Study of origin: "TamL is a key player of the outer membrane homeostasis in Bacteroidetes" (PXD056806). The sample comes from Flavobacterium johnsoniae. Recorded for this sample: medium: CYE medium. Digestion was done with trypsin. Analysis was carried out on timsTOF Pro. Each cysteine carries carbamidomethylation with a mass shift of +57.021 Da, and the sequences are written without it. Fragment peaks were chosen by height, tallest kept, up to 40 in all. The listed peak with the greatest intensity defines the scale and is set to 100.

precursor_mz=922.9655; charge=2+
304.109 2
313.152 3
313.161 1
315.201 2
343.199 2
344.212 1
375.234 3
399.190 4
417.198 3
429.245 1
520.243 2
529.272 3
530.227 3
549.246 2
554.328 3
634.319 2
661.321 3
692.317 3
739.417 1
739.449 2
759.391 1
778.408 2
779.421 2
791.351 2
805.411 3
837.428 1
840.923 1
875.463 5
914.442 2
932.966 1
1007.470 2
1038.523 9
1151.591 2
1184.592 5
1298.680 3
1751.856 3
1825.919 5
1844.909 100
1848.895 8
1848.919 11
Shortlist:
1) TDLSMISDENGKFIFK (prob. 90%)
Mods: none
Molecular formula: C82H129N19O27S
Precursor mass error: +7.5 ppm
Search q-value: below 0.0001
Protein: Outer membrane receptor proteins, mostly Fe transport (SAMN05444388_10725, A0A1M5QGR1)
Organism: Flavobacterium johnsoniae
Measured neutral mass: 1843.916 Da
Assigned peaks:
ion	m/z
y4	554.33
y6 +GK	739.45
y10	1184.59
b4	417.20
b6 +MI	661.32
b4-H2O	399.19
b5-H2O	530.23
parent-NH3^2+	914.44
parent	1844.91
Probably co-isolated: AGITGEYIYDATNVSLR/2 at m/z 921.97, with b4 343.20, y3 375.23, b8 805.41, y9 1038.52